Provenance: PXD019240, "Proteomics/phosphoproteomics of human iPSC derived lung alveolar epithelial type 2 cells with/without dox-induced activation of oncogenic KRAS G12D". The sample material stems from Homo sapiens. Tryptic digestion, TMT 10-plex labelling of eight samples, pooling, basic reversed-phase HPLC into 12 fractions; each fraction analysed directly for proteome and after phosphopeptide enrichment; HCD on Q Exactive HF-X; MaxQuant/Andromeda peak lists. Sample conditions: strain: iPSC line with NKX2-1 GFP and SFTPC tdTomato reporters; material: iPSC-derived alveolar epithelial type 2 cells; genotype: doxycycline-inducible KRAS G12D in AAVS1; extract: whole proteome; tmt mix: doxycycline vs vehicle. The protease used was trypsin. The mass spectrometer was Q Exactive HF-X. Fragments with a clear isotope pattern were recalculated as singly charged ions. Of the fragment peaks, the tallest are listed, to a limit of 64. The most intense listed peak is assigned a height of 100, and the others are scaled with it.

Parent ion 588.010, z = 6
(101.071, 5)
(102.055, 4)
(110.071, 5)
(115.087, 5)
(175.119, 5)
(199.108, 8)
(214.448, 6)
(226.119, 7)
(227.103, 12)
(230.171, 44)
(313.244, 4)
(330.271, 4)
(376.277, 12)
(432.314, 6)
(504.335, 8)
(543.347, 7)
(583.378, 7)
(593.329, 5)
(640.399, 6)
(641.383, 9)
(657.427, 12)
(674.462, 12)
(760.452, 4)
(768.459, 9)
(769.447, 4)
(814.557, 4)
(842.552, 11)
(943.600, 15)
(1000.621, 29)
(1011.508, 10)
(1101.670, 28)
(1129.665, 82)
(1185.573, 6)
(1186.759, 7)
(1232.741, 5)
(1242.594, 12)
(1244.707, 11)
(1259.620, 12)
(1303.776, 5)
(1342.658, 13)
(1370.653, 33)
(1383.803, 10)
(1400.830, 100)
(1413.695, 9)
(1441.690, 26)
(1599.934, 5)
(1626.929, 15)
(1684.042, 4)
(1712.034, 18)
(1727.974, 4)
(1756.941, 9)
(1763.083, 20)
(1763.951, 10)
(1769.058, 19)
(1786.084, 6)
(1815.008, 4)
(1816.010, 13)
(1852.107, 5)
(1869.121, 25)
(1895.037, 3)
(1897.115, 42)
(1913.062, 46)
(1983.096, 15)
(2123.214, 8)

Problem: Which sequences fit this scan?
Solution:
1. (tmt)-SK(tmt)PATGEPQK(tmt)GQPEPAK(tmt)DQQQK(tmt): 99%

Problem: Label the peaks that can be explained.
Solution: immonium Q 101.071, immonium E 102.055, int. EP-28 199.108, int. PQ 226.119, int. EP 227.103, whole tag 230.171, y1 376.277, y2 504.335, int. QK(tmt)G 543.347, int. PQK(tmt) 583.378, int. PQK(tmt)G 640.399, int. PAK(tmt)D 641.383, b2 674.462, y4 760.452, int. PQK(tmt)GQ 768.459, int. PAK(tmt)DQ 769.447, a4 814.557, b4 842.552, b5 943.600, b6 1000.621, a7 1101.670, b7 1129.665, y6 1232.741, y7 1303.776, y8-17 1383.803, y8 1400.830, y10 1626.929, a10 1684.042, b10 1712.034, b11 1769.058, a12 1869.121, b12 1897.115, b14 2123.214

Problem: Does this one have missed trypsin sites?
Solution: 2 in total, after K10 and K17.

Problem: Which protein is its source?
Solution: RNA-binding protein 28 (RBM28, Q9NW13), residues 601 to 622.

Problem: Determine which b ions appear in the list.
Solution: b2, b4, b5, b6, b7, b10, b11, b12 and b14.

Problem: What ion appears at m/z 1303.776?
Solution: m/z 1303.776 is due to y7, that is, the last 7 residues (AKDQQQK), charge 1+.